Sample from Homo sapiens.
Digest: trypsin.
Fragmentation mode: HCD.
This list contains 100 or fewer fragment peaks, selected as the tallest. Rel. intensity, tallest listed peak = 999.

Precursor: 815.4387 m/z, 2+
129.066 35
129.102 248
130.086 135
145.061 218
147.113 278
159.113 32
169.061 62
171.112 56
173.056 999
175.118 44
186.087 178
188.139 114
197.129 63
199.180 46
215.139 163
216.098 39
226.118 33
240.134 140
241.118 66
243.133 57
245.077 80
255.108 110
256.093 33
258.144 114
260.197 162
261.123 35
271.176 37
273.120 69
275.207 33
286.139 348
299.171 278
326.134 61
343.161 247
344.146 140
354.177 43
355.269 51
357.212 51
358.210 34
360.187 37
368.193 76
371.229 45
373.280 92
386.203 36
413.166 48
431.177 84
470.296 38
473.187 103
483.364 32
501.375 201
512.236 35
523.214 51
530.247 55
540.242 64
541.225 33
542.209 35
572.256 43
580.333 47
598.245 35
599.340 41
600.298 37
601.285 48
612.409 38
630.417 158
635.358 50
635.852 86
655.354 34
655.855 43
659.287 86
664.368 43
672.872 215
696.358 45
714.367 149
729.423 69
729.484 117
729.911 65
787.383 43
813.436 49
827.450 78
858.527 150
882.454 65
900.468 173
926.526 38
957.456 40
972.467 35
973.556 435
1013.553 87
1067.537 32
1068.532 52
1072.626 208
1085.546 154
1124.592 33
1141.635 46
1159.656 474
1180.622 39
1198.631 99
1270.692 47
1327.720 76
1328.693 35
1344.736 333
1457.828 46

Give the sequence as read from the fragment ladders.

The neutral mass is 1628.863 Da for the 2+ precursor at m/z 815.4387.

Start at 19.018 (water plus a proton) and follow the y series from the C-terminus:
y1 147.113: +128.095 = K
y2 260.197: +113.084 = L/I
y3 373.280: +113.083 = L/I
y4 501.375: +128.095 = K
y5 630.417: +129.042 = E
y6 729.484: +99.067 = V
y7 858.527: +129.043 = E
y8 973.556: +115.029 = D
y9 1072.626: +99.070 = V
y10 1159.656: +87.030 = S
y12 1344.736: +185.080 = maybe A + N, or G + Q; order not shown
y13 1457.828: +113.092 = L/I
MH+ exceeds the last y ion by 172.04, corresponding to maybe D + G; order not shown

b series, read from the N-terminus, starting from a proton (1.007):
b(n) 173.056: +172.049 = maybe D + G; order not shown
b(n) 286.139: +113.083 = L/I
b(n) 343.161: +57.022 = G

Joining the ladders at b 343.161 and y 1159.656: 128.06 = Q

Together the steps give [gap 172.049]LGQSVDEVEKLLK, with each open stretch written as its mass. L stands for leucine or isoleucine, which have the same mass.

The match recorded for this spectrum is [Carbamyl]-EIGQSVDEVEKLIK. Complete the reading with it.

172.049 = [Carbamyl]-E (calculated 172.048)
Whole peptide: calculated 1628.862 Da, measured 1628.863.

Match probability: 0.99
Peak labels: 147.113 (y1) | 260.197 (y2) | 373.280 (y3) | 501.375 (y4) | 630.417 (y5) | 729.484 (y6) | 858.527 (y7) | 973.556 (y8) | 1072.626 (y9) | 1159.656 (y10) | 580.333 (y10 2+) | 1344.736 (y12) | 672.872 (y12 2+) | 1457.828 (y13) | 173.056 (b1) | 286.139 (b2) | 343.161 (b3) | 129.102 (y1-H2O) | 130.086 (y1-NH3) | 355.269 (y3-H2O) | 483.364 (y4-H2O) | 612.409 (y5-H2O) | 1270.692 (y11-NH3) | 635.358 (y11-H2O 2+) | 635.852 (y11-NH3 2+) | 1327.720 (y12-NH3) | 540.242 (b5-H2O) | 541.225 (b5-NH3) | 145.061 (a1) | 258.144 (a2) | 171.112 (int. IG) | 186.087 (int. GQ) | 216.098 (int. QS) | 245.077 (int. DE) | 255.108 (int. GQS-H2O) | 273.120 (int. GQS) | 299.171 (int. IGQ) | 326.134 (int. VDE-H2O) | 344.146 (int. VDE) | 357.212 (int. VEK) | 371.229 (int. EKL) | 386.203 (int. IGQS) | 431.177 (int. SVDE) | 470.296 (int. VEKL) | 473.187 (int. DEVE)